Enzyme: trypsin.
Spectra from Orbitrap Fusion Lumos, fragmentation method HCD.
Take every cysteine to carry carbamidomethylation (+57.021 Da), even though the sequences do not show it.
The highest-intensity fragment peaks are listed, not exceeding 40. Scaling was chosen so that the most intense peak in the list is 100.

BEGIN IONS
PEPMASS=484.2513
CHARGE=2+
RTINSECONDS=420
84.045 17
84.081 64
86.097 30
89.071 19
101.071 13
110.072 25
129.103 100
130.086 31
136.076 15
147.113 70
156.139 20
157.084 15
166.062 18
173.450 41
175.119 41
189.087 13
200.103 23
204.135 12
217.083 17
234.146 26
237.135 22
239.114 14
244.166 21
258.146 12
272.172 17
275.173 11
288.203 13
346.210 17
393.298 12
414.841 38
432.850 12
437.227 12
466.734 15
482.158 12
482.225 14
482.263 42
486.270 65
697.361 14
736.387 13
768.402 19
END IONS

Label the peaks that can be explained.
y1+ +K 147.113 | y3+ +GA 275.173 | y4+ +A 346.210 | y7+ +HVD 697.361 | y8+ +A 768.402 | b2+ +AQ 200.103 | y1-H2O+ 129.103 | y1-NH3+ 130.086 | y3-NH3+ 258.146 | Imm-Q-NH3 84.045 | Imm-K-NH3 84.081 | Imm-Q 101.071 | Imm-H 110.072

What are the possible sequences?
1. AQAHVDAGAK	near certain

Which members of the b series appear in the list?
b2.